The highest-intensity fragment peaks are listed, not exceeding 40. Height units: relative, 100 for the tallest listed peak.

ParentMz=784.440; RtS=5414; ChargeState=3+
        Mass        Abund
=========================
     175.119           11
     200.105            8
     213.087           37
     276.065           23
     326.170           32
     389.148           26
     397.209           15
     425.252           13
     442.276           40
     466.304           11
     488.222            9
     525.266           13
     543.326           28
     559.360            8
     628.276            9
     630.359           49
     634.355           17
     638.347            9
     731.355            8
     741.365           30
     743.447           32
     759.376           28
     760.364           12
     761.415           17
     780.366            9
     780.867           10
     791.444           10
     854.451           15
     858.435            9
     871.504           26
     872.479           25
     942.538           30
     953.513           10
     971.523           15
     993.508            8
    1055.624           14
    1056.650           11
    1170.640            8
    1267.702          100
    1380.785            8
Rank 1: C[Carbamidomethyl]DIVGTLIVIPDIAQLSTPGLR
Confidence: almost certain
Mods: carbamidomethylation on C1; Elemental formula: C104H179N27O32S; Monoisotopic mass: 2350.2930 Da; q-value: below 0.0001; Residues the ladder does not order: C1-D2, G5-L7, I8-V9, P19-L21
Identified fragments:
1267.702 → y12
630.359 → y6
442.276 → y4
213.087 → int PD
743.447 → y7
326.170 → int IPD
741.365 → b7-H2O
942.538 → y9
543.326 → y5
759.376 → b7
871.504 → y8
389.148 → b3
276.065 → b2
634.355 → y12 2+
971.523 → b9
397.209 → int PDIA
854.451 → b8-H2O
1055.624 → y10
525.266 → int PDIAQ
425.252 → y4-NH3
175.119 → y1
953.513 → b9-H2O
638.347 → int PDIAQL
488.222 → b4
628.276 → b6-H2O
200.105 → int AQ
1380.785 → y13
1170.640 → y11

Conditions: Protein cleavage by trypsin. Method used for fragmentation: HCD.